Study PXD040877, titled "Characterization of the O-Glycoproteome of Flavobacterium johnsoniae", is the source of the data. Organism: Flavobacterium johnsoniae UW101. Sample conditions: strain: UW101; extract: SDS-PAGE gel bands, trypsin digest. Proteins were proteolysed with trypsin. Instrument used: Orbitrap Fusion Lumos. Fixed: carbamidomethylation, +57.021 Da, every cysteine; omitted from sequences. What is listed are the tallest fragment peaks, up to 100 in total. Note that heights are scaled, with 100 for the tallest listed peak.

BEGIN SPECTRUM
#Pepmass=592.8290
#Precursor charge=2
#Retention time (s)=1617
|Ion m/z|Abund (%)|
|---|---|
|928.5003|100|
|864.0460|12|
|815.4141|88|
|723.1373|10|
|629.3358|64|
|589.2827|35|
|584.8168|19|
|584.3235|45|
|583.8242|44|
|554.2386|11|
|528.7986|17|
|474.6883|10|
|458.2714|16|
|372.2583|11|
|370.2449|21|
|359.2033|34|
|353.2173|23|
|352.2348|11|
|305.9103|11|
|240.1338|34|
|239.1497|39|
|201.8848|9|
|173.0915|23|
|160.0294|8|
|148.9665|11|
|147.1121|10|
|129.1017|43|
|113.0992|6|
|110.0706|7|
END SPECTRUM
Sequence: QKLWGNVPSR
Estimated confidence: almost certain, 99%
Elemental formula: C53H85N17O14 | Backbone bonds with an ion: 6 of 9 | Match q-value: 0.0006 | Species: Flavobacterium johnsoniae | Measured neutral mass: 1183.643 Da
Fragment assignments: 239.15 = b2-H2O; 240.13 = b2-NH3; 352.23 = b3-H2O; 353.22 = b3-NH3; 359.20 = y3; 370.24 = b3; 458.27 = y4; 528.80 = y9 2+; 583.82 = parent-H2O 2+; 584.32 = parent-H2O 2+ isotope; 629.34 = y6; 815.41 = y7; 928.50 = y8